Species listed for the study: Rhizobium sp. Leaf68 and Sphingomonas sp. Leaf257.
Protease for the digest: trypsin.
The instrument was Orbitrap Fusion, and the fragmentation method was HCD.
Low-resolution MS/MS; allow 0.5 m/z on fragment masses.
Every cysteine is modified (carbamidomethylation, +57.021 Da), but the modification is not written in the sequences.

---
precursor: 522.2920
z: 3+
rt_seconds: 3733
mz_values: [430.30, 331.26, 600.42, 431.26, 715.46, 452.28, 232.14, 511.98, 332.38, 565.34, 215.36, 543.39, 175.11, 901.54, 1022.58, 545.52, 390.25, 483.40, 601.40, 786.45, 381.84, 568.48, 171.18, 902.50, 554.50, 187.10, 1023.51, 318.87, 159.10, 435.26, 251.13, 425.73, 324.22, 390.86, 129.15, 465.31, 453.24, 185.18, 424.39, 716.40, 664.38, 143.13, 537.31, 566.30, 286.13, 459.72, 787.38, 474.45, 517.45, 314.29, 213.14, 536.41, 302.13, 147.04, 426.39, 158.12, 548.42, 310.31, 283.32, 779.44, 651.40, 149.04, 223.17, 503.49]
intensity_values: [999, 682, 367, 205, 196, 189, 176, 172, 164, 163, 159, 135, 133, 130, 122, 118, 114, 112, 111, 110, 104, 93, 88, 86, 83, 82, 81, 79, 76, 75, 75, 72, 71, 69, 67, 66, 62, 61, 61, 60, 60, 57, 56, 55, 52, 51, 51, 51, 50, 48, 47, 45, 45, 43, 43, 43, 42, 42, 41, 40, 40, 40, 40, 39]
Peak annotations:
mz,ion
175.11,y(1) +R
232.14,y(2) +G
331.26,y(3) +V
430.30,y(4) +V
543.39,y(5) +L
600.42,y(6) +G
715.46,y(7) +D
786.45,y(8) +A
901.54,y(9) +D
452.28,b(3) +KWH
565.34,b(4) +I
283.32,b(4)²⁺
664.38,b(5) +V
779.44,b(6) +D
390.25,b(6)²⁺
425.73,b(7)²⁺ +A
483.40,b(8)²⁺ +D
1022.58,b(9) +G
511.98,b(9)²⁺
568.48,b(10)²⁺ +L
314.29,y(3)-NH3
435.26,b(3)-NH3
537.31,a(4)
159.10,immonium W
431.26,y(4) iso1
453.24,b(3) iso1
566.30,b(4) iso1
601.40,y(6) iso1
716.40,y(7) iso1
787.38,y(8) iso1
902.50,y(9) iso1
1023.51,b(9) iso1
Match: KWHIVDADGLVVGR (99%)
Monoisotopic mass: 1563.8522 Da
Intensity explained: 71%
Bond coverage: 11 of 13